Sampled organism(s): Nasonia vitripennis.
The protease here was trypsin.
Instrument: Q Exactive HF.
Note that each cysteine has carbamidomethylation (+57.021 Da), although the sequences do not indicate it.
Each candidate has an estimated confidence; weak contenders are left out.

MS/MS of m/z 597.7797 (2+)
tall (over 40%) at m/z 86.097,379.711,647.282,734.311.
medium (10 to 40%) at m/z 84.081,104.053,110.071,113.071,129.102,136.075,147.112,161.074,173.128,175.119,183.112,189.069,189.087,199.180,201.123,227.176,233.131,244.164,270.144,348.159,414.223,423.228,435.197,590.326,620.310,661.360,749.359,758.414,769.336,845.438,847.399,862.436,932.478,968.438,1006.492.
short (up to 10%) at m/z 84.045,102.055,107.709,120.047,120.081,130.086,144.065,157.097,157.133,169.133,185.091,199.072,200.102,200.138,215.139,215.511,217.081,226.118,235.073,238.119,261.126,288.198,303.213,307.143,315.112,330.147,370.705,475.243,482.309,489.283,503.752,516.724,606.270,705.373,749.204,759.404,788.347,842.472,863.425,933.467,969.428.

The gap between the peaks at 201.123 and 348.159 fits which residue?
The gap amounts to 147.036; the matching residue is methionine (M) with oxidation at residue mass 147.035.

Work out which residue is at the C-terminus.
K, that is, lysine.

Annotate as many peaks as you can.
147.11 (y1 +K), 307.14 (y2 +C), 435.20 (y4 +GA), 647.28 (y6 +PD), 734.31 (y7 +S), 847.40 (y8 +L), 201.12 (b2 +LS), 348.16 (b3 +M[+15.9949]), 129.10 (y1-H2O), 130.09 (y1-NH3), 183.11 (b2-H2O), 330.15 (b3-H2O), 173.13 (a2), 84.08 (immonium K-NH3), 86.10 (immonium L/I), 104.05 (immonium M)

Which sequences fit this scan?
LSM[+15.9949]LSPDGACK, probability 99%

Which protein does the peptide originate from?
Fatty acid synthase (100121447, A0A7M7GC03), residues 229 to 239.

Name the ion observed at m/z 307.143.
The peak at m/z 307.143 is assigned to y2, which represents the last 2 residues (CK), charge 1+.

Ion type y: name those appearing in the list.
y1, y2, y4, y6, y7 and y8.